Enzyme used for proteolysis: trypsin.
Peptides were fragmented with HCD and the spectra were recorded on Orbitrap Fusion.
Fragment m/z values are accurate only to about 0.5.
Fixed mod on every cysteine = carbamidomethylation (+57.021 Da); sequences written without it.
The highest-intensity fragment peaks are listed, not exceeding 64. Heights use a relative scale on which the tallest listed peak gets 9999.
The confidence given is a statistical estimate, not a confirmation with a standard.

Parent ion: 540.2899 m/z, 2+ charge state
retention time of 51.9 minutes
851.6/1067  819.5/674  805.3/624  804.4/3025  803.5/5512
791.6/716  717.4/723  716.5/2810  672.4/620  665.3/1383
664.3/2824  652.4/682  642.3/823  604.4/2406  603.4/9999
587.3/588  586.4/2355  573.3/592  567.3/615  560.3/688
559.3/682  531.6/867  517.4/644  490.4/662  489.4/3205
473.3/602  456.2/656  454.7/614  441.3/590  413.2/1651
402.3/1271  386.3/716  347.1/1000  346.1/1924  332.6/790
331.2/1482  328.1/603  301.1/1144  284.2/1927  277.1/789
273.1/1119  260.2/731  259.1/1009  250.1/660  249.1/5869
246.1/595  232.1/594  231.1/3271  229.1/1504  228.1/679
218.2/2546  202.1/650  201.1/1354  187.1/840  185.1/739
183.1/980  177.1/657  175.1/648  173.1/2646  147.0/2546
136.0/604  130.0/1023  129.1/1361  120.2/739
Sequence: EFSLNSAIAK - very strong
Mods: none
Bond coverage: 8 of 9
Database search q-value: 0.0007
Precursor neutral mass: 1078.565 Da
Identified fragments: 603.4 y6, 249.1 a2, 803.5 y8, 489.4 y5, 804.4 y8 isotope, 716.5 y7, 147.0 y1, 218.2 y2, 604.4 y6 isotope, 586.4 y6-NH3, 346.1 b3-H2O, 331.2 y3, 129.1 y1-H2O, 201.1 y2-NH3, 402.3 y4, 259.1 b2-H2O, 531.6 precursor-H2O++, 277.1 b2, 120.2 Imm-F, 717.4 y7 isotope, 490.4 y5 isotope, 573.3 b5-H2O, 587.3 y6-NH3 isotope